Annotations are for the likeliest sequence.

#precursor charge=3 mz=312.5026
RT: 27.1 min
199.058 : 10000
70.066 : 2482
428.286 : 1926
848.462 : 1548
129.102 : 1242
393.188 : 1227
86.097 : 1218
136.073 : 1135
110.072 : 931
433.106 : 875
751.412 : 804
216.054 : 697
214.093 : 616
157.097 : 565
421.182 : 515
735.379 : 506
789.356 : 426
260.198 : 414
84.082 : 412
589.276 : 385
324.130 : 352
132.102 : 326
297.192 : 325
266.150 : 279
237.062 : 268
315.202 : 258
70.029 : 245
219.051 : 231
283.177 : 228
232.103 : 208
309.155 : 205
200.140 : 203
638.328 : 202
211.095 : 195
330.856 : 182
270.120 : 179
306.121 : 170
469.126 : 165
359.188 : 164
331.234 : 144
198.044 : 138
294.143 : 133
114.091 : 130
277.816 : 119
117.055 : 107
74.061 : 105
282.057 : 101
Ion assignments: 132.102 is y1; 260.198 is y2; 331.234 is y3; 428.286 is y4; 283.177 is y5^2; 751.412 is y7; 848.462 is y8; 114.091 is y1-H2O; 157.097 is a2; 297.192 is internal PAK; 306.121 is internal GEH-H2O; 324.130 is internal GEH; 421.182 is internal PGEH; 589.276 is internal PGEHPA; 70.066 is imm P; 84.082 is imm K-NH3; 86.097 is imm L/I; 110.072 is imm H
Putative IDs:
* SPGEHPAKL: near certain
Mods: none
Elemental formula: C41H66N12O13
Error: -1.3 ppm
Matched intensity: 39%
Bonds covered: 7 of 8
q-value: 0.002
Protein's organism: Homo sapiens

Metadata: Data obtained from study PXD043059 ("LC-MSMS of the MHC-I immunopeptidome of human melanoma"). The sample comes from Homo sapiens. Tissue or cell lysis in CHAPS buffer, MHC I immunoprecipitation with W6/32 antibody beads, acid elution, C18 stage-tip peptide isolation; nanoLC-MS/MS on Orbitrap (Q Exactive HF / HF-X), positive mode, data-dependent acquisition. Sample conditions: extract: MHC class I immunoprecipitated peptides. Note that the peptides were measured with no protease digestion.